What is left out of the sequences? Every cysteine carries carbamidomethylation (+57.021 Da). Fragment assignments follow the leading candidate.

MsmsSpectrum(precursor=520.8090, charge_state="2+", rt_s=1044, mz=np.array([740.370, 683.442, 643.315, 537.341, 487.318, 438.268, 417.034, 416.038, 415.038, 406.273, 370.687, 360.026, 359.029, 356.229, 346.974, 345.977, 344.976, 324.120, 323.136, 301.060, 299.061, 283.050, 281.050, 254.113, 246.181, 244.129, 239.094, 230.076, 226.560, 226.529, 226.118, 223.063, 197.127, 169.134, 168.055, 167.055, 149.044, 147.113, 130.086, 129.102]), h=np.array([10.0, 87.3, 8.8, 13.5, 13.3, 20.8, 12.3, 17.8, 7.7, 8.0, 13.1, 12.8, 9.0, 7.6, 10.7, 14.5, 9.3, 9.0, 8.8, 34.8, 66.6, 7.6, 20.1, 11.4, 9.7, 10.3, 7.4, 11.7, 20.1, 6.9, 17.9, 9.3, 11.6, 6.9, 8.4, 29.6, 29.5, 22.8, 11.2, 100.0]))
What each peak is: 147.113 (y1 +K); 246.181 (y2 +V); 487.318 (y4 +IQ); 683.442 (y6 +PV); 406.273 (y7²⁺ +K); 230.076 (b2 +ND); 129.102 (y1-H2O); 130.086 (y1-NH3); 356.229 (y3-H2O); 438.268 (int. PVIQ); 537.341 (int. PVIQV)
Best match: NDKPVIQVK - very high
Modifications: none
Elemental formula: C46H81N13O14
Share of listed intensity explained: 41%
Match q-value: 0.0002

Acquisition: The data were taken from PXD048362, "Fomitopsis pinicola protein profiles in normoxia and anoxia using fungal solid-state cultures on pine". Organism(s): Fomitopsis pinicola. The enzyme used for digestion was trypsin. Instrument of acquisition: Orbitrap Exploris 480.